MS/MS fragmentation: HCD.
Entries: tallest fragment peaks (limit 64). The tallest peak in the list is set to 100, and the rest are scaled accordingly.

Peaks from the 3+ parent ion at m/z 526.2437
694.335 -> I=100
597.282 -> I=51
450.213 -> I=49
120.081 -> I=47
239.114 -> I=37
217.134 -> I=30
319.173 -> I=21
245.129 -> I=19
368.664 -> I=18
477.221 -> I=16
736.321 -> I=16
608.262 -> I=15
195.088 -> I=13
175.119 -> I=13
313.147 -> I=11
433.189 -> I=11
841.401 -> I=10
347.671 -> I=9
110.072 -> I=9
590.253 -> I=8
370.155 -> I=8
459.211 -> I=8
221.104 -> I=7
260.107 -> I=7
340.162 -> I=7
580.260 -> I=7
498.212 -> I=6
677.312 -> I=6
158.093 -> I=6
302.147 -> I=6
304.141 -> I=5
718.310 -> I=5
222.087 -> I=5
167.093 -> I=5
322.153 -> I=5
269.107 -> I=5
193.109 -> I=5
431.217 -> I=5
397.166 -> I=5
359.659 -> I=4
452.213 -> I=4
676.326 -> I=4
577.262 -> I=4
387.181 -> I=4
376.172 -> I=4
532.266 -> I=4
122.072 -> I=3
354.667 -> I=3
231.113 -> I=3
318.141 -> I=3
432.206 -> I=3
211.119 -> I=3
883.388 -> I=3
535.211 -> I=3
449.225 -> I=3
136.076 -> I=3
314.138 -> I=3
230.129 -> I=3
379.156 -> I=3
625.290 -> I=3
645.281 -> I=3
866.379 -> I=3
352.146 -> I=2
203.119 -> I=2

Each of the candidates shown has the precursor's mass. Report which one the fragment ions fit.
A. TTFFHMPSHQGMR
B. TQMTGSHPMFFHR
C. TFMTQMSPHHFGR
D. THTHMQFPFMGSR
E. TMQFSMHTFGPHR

Answer: D

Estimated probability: 0.99
Peak labels:
- H immonium, 110.072
- F immonium, 120.081
- y1-NH3, 158.093
- y1, 175.119
- a2, 211.119
- internal-FP-CO, 217.134
- b2-H2O, 221.104
- b2, 239.114
- internal-FP, 245.129
- internal-MQ, 260.107
- internal-HM, 269.107
- y3-NH3, 302.147
- y3, 319.173
- b3-H2O, 322.153
- b3, 340.162
- y6²⁺, 347.671
- internal-THM-H2O, 352.146
- b6-H2O²⁺, 359.659
- b6²⁺, 368.664
- internal-THM, 370.155
- internal-HTH, 376.172
- internal-HMQ, 397.166
- y4-H2O, 432.206
- y4-NH3, 433.189
- a4, 449.225
- y4, 450.213
- b4-H2O, 459.211
- b4, 477.221
- internal-THMQ, 498.212
- y5-NH3, 580.260
- b5-H2O, 590.253
- y5, 597.282
- b5, 608.262
- y6-H2O, 676.326
- y6-NH3, 677.312
- y6, 694.335
- b6-H2O, 718.310
- b6, 736.321
- y7, 841.401
- b7, 883.388